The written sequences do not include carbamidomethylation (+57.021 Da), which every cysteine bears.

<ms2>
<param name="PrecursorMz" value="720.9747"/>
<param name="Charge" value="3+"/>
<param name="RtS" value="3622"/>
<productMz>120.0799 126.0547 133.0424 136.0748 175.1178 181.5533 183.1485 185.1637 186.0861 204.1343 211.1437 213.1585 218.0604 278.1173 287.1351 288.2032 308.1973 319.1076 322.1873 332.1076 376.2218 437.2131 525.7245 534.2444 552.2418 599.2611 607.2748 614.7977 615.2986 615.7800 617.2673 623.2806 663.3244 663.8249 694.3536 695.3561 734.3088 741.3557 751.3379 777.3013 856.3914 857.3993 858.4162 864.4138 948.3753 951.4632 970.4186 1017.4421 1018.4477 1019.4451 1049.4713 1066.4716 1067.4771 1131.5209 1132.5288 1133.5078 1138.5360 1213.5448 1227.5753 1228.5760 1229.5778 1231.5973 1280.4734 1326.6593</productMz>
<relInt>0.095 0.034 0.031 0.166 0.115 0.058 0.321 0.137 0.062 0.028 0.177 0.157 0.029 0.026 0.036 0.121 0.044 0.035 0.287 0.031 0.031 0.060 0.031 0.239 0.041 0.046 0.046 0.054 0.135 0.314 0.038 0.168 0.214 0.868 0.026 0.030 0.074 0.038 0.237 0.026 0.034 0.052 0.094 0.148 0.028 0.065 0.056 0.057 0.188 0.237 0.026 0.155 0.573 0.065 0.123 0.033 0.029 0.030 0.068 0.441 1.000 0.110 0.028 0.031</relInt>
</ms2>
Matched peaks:
immonium F 120.0799
immonium C(cam) 133.0424
y1 175.1178
b2 186.0861
b3 287.1351
TCG internal 319.1076
y2 322.1873
y3 437.2131
y4 552.2418
b6-H2O 599.2611
y10++ 607.2748
b6 617.2673
y5 623.2806
y6-NH3 734.3088
y6 751.3379
b7 777.3013
y7 864.4138
b9 948.3753
y8 951.4632
y9-NH3 1049.4713
y9 1066.4716
y10 1213.5448
b12-NH3 1280.4734
Call: GQTCGLCGNFN(+0.98)SIQADDFR (0.99)
Mods: deamidation on N11 | Intensity explained: 22% | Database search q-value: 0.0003 | Protein's organism: Homo sapiens | Stretches of unproven order: G1-Q2, C4-L6, G8-N9

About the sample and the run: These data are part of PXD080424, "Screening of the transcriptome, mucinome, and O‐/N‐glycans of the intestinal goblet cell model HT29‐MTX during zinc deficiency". The sample under study is from Homo sapiens. The peptides result from digestion with trypsin. Fragmentation: HCD; instrument: Orbitrap Eclipse.